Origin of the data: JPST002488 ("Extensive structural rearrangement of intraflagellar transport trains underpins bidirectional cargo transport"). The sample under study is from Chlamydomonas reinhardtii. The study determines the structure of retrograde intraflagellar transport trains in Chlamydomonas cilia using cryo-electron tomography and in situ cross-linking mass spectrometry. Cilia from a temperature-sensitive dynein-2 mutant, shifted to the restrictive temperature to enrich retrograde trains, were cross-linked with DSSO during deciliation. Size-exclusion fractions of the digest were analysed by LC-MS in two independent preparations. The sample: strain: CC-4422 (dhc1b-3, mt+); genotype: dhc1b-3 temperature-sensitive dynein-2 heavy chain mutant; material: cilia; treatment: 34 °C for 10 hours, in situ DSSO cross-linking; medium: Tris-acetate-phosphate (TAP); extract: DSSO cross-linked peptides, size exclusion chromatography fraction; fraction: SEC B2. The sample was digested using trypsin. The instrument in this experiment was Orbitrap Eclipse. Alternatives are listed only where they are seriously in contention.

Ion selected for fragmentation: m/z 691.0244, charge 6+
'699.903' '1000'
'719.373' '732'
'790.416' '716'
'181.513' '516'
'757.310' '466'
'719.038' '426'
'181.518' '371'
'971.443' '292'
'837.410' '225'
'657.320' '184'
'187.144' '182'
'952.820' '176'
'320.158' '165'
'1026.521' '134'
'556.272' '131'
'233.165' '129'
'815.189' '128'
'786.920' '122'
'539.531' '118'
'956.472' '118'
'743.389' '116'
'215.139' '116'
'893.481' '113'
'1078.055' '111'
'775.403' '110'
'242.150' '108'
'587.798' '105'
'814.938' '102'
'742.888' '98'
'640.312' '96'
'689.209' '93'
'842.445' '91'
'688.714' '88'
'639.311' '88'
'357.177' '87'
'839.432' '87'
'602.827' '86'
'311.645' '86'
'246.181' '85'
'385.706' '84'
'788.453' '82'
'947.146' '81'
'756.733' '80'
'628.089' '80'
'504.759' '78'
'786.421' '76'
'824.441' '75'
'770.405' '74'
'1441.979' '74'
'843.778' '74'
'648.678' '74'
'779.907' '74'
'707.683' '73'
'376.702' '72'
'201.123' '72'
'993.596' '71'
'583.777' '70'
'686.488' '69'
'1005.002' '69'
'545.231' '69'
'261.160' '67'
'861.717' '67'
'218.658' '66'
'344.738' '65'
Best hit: QDLQATLQQFITDNGVTLPDGTRDDPPLAKFEEQIVK
Estimated probability: 0.90
Competing matches: n/a
Formula: C182H290N48O62
Cleavages seen: 11 of 36
Observed mass: 4140.103 Da
Order not shown by the fragments: Q1-L3, Q4-A5, F10-N14, G15-V16, P19-D25, P26-I35, V36-K37
Fragment matches: 246.18 = y2, 699.90 = y12++, 1078.06 = y19++, 719.04 = y19+++, 756.73 = y20+++, 790.42 = y21+++, 842.45 = y23+++, 357.18 = b3, 556.27 = b5, 657.32 = b6, 770.41 = b7, 1026.52 = b9, 639.31 = b6-H2O, 719.37 = y19+++ M+1